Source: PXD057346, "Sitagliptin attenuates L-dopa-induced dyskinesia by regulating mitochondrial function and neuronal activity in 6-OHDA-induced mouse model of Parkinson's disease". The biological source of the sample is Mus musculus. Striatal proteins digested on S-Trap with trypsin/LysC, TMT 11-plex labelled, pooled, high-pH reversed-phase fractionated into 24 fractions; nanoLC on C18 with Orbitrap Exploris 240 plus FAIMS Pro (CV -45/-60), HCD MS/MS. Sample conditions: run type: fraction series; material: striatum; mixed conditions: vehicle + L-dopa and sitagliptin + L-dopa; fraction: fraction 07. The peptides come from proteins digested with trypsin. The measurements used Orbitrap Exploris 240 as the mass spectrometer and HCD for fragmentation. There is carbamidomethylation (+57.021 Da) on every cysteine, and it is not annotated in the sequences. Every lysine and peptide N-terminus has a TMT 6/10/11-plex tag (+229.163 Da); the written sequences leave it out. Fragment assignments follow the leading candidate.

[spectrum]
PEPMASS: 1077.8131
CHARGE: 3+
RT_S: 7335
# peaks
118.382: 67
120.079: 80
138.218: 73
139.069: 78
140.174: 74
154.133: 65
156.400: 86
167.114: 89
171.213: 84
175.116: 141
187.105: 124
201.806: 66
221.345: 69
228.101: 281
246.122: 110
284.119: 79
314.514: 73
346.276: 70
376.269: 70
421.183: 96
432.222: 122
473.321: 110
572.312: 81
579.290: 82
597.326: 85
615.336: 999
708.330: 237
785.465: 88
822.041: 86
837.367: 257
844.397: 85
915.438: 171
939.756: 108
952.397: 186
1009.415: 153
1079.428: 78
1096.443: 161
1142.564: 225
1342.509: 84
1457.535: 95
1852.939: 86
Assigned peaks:
615.336,y5
837.367,b5
708.330,b4
1142.564,y10
952.397,b6
915.438,y8
1096.443,b8
1009.415,b7
175.116,y1
432.222,b2
421.183,int CLF
1457.535,b11
844.397,y7
597.326,y5-H2O
1342.509,b10
579.290,b3
120.079,imm F
1079.428,b8-NH3
Best match: SDFEEN[Deamidated]GSMDN[Deamidated]VCLFLNLANDPTIER 98%
Chemical formula: C134[13C]4H212N33[15N]O51S2
Monoisotopic mass: 3230.4587 Da
Backbone bonds with an ion: 14 of 25
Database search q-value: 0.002
Source protein: V-type proton ATPase subunit B, brain isoform (Atp6v1b2, P62814)
Order not shown by the fragments: S1-D2, M9-D10, V12-L16, N17-L18, N20-D21, P22-E25